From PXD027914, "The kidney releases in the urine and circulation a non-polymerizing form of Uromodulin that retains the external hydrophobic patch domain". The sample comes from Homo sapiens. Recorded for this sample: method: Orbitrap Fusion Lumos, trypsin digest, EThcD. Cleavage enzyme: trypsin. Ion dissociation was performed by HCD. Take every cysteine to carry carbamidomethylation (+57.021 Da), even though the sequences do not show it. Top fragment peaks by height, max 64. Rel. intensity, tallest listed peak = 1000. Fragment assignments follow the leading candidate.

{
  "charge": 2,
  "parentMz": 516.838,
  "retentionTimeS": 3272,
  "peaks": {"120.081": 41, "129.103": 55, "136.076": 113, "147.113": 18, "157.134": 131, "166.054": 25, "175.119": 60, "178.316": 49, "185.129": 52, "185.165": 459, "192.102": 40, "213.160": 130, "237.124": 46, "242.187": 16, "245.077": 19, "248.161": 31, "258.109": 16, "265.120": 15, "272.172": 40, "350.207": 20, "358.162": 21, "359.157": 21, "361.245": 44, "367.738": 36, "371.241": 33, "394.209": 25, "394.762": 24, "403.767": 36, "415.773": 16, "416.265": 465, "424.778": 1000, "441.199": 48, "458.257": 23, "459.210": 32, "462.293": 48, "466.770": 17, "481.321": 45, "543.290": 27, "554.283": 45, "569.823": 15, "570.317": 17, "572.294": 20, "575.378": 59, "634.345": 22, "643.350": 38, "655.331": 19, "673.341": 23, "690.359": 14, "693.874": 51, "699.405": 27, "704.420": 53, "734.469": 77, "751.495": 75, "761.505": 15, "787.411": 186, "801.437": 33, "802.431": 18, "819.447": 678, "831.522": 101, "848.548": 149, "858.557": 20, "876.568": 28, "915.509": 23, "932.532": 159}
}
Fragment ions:
- y1, 175.12
- y2, 272.17
- y6, 751.50
- y7, 848.55
- y7++, 424.78
- y8++, 481.32
- b2, 185.13
- b7, 761.51
- b8, 858.56
- y6-NH3, 734.47
- y6-NH3++, 367.74
- y7-NH3, 831.52
- y7-NH3++, 416.27
- a2, 157.13
Top hit: ALPPLRLPR
Confidence: 99%
Other possibilities: none in contention
Modifications: none
Molecular formula: C48H85N15O10
Calculated monoisotopic mass: 1031.6604 Da
Explained intensity: 43%
Bonds covered: 5 of 8
Neutral mass: 1031.661 Da